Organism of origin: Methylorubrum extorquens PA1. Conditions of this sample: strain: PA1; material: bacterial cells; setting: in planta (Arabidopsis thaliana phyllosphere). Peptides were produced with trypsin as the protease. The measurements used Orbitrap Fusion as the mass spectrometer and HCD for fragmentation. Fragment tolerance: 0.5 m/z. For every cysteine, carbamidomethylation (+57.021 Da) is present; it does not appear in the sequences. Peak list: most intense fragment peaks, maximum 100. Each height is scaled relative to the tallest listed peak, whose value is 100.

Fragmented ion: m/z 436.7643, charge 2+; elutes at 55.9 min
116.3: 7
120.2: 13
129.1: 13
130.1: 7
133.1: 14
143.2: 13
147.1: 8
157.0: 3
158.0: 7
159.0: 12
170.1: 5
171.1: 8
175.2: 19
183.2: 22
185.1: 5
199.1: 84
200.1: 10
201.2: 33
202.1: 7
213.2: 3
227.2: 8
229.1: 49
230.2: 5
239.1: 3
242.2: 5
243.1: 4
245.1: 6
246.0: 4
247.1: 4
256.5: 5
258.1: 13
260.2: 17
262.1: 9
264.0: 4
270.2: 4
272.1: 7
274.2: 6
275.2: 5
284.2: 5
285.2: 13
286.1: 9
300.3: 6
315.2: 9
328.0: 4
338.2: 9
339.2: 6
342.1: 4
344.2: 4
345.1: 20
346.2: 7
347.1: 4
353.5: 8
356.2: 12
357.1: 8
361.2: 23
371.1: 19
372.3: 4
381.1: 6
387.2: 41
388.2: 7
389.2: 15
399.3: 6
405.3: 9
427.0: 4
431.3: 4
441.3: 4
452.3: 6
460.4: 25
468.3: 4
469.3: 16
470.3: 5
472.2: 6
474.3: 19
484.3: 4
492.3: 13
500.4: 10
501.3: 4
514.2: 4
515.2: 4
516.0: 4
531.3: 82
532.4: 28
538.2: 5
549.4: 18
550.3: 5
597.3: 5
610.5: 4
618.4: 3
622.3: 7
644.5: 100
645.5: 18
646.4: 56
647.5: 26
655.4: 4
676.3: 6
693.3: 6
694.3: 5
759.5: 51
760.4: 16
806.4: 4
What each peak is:
- y(1)+ +R, 175.2
- y(2)+ +S, 262.1
- y(3)+ +V, 361.2
- y(4)+ +L, 474.3
- y(5)+ +G, 531.3
- y(6)+ +L, 644.5
- y(7)+ +D, 759.5
- b(2)+ +ID, 229.1
- b(4)+ +LG, 399.3
- y(3)-NH3+, 344.2
- a(2)+, 201.2
- y(5)+ isotope, 532.4
- y(6)+ isotope, 645.5
- y(7)+ isotope, 760.4
Proposed peptide: IDLGLVSR
How sure: 98%
Elemental formula: C38H69N11O12 | Calculated monoisotopic mass: 871.5127 Da | Precursor mass error: +1.5 ppm | Cleavages seen: 7 of 7 | Residues the ladder does not order: none